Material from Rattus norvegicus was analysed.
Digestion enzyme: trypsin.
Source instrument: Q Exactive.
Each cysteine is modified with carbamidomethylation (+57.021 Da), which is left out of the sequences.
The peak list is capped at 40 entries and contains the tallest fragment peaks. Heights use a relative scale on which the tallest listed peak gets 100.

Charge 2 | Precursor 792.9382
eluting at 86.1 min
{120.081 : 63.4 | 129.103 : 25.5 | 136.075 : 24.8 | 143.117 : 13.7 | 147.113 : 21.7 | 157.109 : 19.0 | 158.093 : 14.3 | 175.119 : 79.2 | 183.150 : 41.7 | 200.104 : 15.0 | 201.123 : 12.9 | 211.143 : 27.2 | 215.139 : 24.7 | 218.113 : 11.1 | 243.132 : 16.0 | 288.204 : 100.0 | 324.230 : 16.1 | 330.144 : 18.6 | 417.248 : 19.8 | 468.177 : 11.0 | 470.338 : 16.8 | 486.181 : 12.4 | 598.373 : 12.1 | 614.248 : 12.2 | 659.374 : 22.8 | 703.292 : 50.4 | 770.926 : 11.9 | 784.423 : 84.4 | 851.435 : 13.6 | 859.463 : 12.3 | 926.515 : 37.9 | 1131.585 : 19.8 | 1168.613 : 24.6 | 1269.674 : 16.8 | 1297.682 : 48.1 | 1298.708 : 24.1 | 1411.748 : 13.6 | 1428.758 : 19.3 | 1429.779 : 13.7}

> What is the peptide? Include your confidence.
- RNTLLQAELEELR 99%

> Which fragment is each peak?
y1	175.119
y2	288.204
y3	417.248
y5	659.374
y7	859.463
y12	1428.758
b5	598.373
b8	926.515
b10	1168.613
b11	1297.682
y1-18	157.109
y1-17	158.093
y12-17	1411.748
prec-17^2+	784.423
int QA	200.104
int TL	215.139

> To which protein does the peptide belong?
Myosin-6 (Myh6, P02563), residues 1678 to 1690; it is shared, with other genes numbering 1.